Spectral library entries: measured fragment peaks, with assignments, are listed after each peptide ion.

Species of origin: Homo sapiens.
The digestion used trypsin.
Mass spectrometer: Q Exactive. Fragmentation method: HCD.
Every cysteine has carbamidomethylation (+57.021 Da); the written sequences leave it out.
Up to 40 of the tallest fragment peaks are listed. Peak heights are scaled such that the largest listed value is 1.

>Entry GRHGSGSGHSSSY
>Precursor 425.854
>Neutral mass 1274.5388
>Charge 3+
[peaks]
123.044:0.17
129.102:0.33
136.076:1.00 <immonium Y>
147.044:0.14
147.066:0.12
156.077:0.17
162.101:0.21
165.055:0.43
165.077:0.31
167.092:0.21 <b_3-H2O^2>
175.118:0.10
176.098:0.30 <b_3^2>
179.092:0.14
182.081:0.49 <y_1>
190.611:0.20
195.088:0.17 <int(HG)>
197.103:0.33 <b_2-NH3>
214.130:0.20 <b_2>
223.106:0.13
225.098:0.17 <int(HS)>
241.054:0.09
259.064:0.11
269.134:0.20
278.464:0.21
295.467:0.14
301.469:0.09
311.149:0.09 <b_7-H2O^2>
339.657:0.19 <b_8-H2O^2>
348.663:0.14 <b_8^2>
367.622:0.18
387.864:0.10
394.689:0.09
403.194:0.63
417.192:0.21 <b_9^2>
438.202:0.19
452.206:0.18
460.710:0.23 <b_10^2>
668.313:0.21
696.318:0.58 <b_8>
1277.588:0.10
Estimated confidence: 0.99